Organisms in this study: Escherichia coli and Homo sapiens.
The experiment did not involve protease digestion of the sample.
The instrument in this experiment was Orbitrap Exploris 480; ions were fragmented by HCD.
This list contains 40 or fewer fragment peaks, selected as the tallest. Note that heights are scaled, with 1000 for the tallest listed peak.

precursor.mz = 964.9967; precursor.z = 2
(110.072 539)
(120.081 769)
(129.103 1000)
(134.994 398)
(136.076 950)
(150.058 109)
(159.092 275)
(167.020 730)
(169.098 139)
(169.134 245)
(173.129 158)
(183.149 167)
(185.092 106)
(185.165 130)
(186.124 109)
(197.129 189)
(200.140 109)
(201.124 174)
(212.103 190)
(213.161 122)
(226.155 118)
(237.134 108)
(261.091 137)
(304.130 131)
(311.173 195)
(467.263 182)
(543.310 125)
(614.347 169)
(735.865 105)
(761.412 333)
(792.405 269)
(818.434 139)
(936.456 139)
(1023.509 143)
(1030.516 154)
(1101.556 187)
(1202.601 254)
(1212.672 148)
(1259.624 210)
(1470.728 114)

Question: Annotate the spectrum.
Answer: 543.310 b_4, 614.347 b_5, 761.412 b_6, 818.434 b_7, 1030.516 b_9, 1101.556 b_10, 1202.601 b_11, 1259.624 b_12, 1470.728 b_14, 735.865 b_14++, 792.405 b_15++, 120.081 immonium F, 159.092 immonium W

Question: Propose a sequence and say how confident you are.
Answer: RSIWAFGPDATGPNILVD
Posterior probability: 99%

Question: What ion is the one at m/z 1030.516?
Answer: The annotation at m/z 1030.516 is b_9, which stands for the first 9 residues (RSIWAFGPD), charge 1+.

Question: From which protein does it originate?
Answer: 116 kDa U5 small nuclear ribonucleoprotein component (EFTUD2, Q15029, Homo sapiens), residues 730 to 747.

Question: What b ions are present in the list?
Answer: b4, b5, b6, b7, b9, b10, b11, b12, b14 and b15.